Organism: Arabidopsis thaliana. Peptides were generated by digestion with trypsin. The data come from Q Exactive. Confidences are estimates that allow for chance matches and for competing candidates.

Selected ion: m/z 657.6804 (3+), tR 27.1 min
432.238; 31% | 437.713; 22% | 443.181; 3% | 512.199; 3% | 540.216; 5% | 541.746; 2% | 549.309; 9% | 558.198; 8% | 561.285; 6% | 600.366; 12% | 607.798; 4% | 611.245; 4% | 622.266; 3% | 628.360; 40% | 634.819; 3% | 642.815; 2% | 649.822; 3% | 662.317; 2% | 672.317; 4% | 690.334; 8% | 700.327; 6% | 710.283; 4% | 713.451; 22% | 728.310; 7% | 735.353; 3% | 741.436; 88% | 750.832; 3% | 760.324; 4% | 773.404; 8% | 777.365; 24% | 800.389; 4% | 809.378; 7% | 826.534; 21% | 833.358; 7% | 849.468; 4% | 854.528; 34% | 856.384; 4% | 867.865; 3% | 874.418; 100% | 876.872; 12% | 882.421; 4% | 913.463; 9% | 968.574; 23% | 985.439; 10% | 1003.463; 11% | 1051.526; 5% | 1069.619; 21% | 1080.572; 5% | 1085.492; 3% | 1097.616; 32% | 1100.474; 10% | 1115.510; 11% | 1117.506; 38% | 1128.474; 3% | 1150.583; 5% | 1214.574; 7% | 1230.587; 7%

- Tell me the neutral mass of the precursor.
  Mass (neutral) 1970.019 Da, computed as (m/z − 1.00728) × 3.

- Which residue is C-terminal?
  K, lysine.

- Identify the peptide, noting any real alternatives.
  RFQPVLINEPSEEDAVK
Assignment confidence: 99%

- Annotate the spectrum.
  561.29 is y5, 690.33 is y6, 777.37 is y7, 874.42 is y8, 437.71 is y8^2, 1003.46 is y9, 1117.51 is y10, 1230.59 is y11, 432.24 is b3, 628.36 is b5, 741.44 is b6, 854.53 is b7, 968.57 is b8, 1097.62 is b9, 549.31 is b9^2, 672.32 is y6-H2O, 1100.47 is y10-NH3, 600.37 is a5, 713.45 is a6, 826.53 is a7, 1069.62 is a9, 443.18 is int. EPSE

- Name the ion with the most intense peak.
  Peak at m/z 874.418, assigned y8: the last 8 residues (PSEEDAVK), charge 1+.

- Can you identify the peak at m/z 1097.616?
  m/z: 1097.616 | Ion: b9 | Description: the first 9 residues (RFQPVLINE), charge 1+

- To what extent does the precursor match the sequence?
  Calculated m/z: 657.6776; error: +4.3 ppm.

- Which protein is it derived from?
  Chaperone protein ClpD, chloroplastic (CLPD, P42762), residues 446 to 462 (shared; other genes: 2).